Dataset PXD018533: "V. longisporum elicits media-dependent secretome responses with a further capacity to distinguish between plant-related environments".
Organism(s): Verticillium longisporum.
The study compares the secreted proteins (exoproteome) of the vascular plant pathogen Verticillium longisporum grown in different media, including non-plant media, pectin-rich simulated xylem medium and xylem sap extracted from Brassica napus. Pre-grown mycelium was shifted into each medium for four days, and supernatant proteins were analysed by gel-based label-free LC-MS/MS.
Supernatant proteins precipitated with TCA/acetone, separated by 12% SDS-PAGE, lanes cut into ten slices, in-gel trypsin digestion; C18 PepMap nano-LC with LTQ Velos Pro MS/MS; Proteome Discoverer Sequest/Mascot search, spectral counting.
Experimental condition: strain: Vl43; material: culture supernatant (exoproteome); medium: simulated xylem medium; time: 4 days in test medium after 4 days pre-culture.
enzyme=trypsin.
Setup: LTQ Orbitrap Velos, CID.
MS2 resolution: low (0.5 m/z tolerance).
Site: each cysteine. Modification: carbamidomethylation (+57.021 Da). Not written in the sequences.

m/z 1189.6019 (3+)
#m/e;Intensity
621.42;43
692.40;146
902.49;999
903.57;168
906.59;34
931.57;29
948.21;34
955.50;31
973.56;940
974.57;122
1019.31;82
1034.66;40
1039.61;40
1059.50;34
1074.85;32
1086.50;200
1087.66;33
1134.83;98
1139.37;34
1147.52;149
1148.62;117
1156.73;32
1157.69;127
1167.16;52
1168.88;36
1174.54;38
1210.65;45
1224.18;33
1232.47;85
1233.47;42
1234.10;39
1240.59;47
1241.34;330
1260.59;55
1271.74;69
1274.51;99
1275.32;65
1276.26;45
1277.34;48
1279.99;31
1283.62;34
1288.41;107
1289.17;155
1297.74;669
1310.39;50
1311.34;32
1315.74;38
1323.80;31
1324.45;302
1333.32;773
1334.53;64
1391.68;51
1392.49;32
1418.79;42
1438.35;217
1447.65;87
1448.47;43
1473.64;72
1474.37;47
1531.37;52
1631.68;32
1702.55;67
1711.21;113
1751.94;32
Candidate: LAATELWYAKPDGGSAAIFDAFNAIAPIADSTGNK
Chance of being right: 99%
Elemental formula: C162H244N40O51
Calculated mass: 3565.7729 Da
Precursor mass error: +3.1 ppm
Matched intensity: 77%
Observed mass: 3565.784 Da
Order taken from the database: L1-W7, P11-A16, A17-I18, F19-D20, P27-I28, S31-N34
Labelled peaks: 621.42 (y6), 692.40 (y7), 902.49 (y9), 903.57 (y9 M+1), 955.50 (y10-H2O), 973.56 (y10), 974.57 (y10 M+1), 1019.31 (b9), 1039.61 (b20++), 1086.50 (y11), 1087.66 (y11 M+1), 1147.52 (b10), 1157.69 (y12), 1210.65 (y25++), 1232.47 (b24-H2O++ or b24-NH3++), 1241.34 (b24++), 1271.74 (y13), 1274.51 (y26++), 1297.74 (b25++), 1310.39 (y27++), 1324.45 (b26-H2O++), 1333.32 (b26++), 1391.68 (y28++), 1418.79 (y14), 1438.35 (b28++), 1531.37 (b30++), 1631.68 (b16), 1711.21 (b34++), 1751.94 (y17)